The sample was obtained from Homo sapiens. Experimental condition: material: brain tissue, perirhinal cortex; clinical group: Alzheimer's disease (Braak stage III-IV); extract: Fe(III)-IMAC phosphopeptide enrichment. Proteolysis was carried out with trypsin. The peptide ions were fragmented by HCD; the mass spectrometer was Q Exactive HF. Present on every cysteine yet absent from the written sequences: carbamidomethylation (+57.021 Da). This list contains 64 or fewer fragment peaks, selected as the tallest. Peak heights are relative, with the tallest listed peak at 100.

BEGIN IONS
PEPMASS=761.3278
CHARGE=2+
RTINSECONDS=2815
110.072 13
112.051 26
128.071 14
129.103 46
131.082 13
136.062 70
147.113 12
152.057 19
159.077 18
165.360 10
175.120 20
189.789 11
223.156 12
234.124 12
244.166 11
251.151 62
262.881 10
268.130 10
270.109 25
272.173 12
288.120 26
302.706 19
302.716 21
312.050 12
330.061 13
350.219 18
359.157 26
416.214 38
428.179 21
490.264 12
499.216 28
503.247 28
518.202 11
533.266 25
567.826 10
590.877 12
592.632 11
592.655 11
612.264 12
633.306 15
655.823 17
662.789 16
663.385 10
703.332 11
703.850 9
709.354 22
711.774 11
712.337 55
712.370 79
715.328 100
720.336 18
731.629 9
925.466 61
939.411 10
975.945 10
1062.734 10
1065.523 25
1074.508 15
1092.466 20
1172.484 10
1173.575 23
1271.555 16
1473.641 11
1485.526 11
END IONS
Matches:
  ASEAAS(ph)PLPDSPGDK: 99%
Modified residues: phosphorylation on S6 | Molecular formula: C60H97N16O28P | Theoretical neutral mass: 1520.6396 Da | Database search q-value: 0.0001 | Organism: Homo sapiens | Residues whose order the peaks leave open: A1-S2, P7-L8, P9-D10, P12-D14
Peak labels:
- 129.103: y1-H2O
- 131.082: a2
- 147.113: y1
- 159.077: b2
- 270.109: b3-H2O
- 288.120: b3
- 359.157: b4
- 416.214: y4
- 499.216: b6-H3PO4
- 503.247: y5
- 533.266: y11-H3PO4++
- 633.306: y13-H3PO4++
- 709.354: b8-H3PO4
- 712.337: prec-H3PO4++
- 715.328: y7
- 925.466: y9
- 1065.523: y11-H3PO4
- 1092.466: y10